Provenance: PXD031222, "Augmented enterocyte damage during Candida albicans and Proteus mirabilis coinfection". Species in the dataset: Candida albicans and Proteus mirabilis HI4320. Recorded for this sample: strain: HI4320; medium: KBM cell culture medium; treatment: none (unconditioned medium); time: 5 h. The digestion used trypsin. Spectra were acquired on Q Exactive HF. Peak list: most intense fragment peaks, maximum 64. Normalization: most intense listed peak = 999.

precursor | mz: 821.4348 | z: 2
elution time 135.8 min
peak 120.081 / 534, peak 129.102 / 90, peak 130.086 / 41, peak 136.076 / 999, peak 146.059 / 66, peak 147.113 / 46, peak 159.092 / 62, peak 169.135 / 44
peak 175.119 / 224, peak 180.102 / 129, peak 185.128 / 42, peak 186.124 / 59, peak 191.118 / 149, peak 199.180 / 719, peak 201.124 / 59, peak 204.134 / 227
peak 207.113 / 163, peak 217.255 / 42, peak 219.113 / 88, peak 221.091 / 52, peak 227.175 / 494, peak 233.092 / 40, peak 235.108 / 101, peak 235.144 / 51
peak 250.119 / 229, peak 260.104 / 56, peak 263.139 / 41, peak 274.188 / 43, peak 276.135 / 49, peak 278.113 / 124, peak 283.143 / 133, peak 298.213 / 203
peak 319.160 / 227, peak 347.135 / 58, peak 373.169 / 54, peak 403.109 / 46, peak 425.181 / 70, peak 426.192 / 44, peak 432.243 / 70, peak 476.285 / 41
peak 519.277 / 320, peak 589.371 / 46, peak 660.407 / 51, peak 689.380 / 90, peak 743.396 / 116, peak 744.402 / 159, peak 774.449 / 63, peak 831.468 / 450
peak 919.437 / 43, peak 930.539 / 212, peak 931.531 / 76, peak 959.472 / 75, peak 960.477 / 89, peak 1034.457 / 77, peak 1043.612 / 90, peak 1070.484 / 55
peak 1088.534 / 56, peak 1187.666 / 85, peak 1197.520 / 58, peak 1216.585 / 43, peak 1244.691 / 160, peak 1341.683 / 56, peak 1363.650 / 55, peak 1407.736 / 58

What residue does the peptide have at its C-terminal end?
Arginine [R].

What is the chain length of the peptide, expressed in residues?
A total of 16 residues.

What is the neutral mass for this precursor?
Applying (m/z − 1.00728) × 2 yields 1640.855 Da.

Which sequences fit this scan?
AYYGGSLVGNALSTLR
Probability correct: 99%

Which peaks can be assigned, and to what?
y1: 175.119
y4: 476.285
y5: 589.371
y6: 660.407
y7: 774.449
y8: 831.468
y9: 930.539
y10: 1043.612
y12: 1187.666
y13: 1244.691
y14: 1407.736
b2: 235.108
a2: 207.113
internal YGG: 278.113
Y immonium: 136.076

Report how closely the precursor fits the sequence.
Taking 821.4334 as the calculated m/z, the error equals +1.7 ppm.